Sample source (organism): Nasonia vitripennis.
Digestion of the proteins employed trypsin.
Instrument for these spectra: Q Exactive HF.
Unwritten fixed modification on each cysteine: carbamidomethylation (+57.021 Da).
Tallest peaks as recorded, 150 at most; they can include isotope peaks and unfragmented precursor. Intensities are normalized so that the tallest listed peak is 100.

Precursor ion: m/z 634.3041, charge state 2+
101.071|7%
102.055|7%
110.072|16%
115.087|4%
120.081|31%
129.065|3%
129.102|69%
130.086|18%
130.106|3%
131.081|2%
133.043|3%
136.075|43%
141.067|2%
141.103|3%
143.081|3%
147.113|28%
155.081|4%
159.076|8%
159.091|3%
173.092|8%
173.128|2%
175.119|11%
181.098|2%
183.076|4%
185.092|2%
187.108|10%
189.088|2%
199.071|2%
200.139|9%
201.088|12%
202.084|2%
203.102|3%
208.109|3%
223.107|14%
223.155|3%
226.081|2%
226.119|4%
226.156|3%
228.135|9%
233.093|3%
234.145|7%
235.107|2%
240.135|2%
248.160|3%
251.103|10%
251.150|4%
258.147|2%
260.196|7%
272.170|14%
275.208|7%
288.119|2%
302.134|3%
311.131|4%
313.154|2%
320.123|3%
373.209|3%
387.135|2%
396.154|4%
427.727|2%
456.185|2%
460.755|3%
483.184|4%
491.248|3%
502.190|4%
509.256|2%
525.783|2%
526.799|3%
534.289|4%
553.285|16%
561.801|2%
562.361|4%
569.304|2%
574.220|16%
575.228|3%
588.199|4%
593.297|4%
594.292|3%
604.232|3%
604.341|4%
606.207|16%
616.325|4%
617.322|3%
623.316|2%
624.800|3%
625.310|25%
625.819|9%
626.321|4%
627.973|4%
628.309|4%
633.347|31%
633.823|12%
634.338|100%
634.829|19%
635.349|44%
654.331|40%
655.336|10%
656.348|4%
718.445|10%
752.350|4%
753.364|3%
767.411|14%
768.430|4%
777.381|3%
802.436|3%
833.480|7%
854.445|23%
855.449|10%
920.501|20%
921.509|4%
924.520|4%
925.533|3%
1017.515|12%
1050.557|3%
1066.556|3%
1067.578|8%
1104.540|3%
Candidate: YSYSITGSHPR
Posterior probability: 99%
Alternatives: none in contention
Molecular formula: C56H82N16O18
Calculated monoisotopic mass: 1266.5993 Da
Error: -4.5 ppm
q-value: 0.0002
Residues whose order the peaks leave open: G7-H9
Assigned peaks: y1 at 175.119, y2 at 272.170, y5 at 553.285, y6 at 654.331, y7 at 767.411, y8 at 854.445, y8^2 at 427.727, y9 at 1017.515, y9^2 at 509.256, y10 at 1104.540, b2 at 251.103, b2-H2O at 233.093, b3-H2O at 396.154, b4-H2O at 483.184, a2 at 223.107, precursor-H2O^2 at 625.310, H immonium at 110.072, Y immonium at 136.075, y6 isotope at 655.336, y8 isotope at 855.449